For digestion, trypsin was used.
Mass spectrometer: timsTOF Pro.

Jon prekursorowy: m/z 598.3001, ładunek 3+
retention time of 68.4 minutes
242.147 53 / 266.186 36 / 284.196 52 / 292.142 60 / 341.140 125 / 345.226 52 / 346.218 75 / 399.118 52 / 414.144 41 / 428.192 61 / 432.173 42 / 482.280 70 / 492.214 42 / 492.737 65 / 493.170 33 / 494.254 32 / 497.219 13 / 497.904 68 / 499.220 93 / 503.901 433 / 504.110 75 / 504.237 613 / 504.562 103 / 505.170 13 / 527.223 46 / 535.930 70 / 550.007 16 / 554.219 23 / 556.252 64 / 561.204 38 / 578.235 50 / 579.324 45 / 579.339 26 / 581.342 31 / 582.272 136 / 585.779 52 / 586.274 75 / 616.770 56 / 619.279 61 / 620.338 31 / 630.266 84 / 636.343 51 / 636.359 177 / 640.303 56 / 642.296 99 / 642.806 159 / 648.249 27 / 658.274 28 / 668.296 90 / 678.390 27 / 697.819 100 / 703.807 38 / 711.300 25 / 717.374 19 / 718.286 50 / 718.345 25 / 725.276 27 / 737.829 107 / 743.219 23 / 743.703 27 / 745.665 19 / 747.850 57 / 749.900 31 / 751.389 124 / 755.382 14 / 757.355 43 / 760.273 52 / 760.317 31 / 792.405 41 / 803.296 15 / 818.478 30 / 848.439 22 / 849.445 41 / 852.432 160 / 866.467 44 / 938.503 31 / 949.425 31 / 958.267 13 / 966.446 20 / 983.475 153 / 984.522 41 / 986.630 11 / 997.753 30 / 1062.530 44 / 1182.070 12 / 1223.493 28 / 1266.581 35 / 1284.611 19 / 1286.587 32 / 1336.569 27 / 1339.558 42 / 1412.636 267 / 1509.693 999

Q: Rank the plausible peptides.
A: LGIPENWMTDGPHGIR
Confidence: 99%
Next best: none in contention

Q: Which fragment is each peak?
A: b3-H2O = 266.186; b3 = 284.196; GPH internal = 292.142; y3 = 345.226; NWM internal = 432.173; y4 = 482.280; y13+++ = 503.901; y13+++ isotope = 504.237; PENW internal = 527.223; y5 = 579.339; y6 = 636.359; y11++ = 642.296; y12-H2O++ = 697.819; y7 = 751.389; b7-H2O = 792.405; y8 = 852.432; y9-NH3 = 966.446; y9 = 983.475; y11-NH3 = 1266.581; y12 = 1412.636; y13 = 1509.693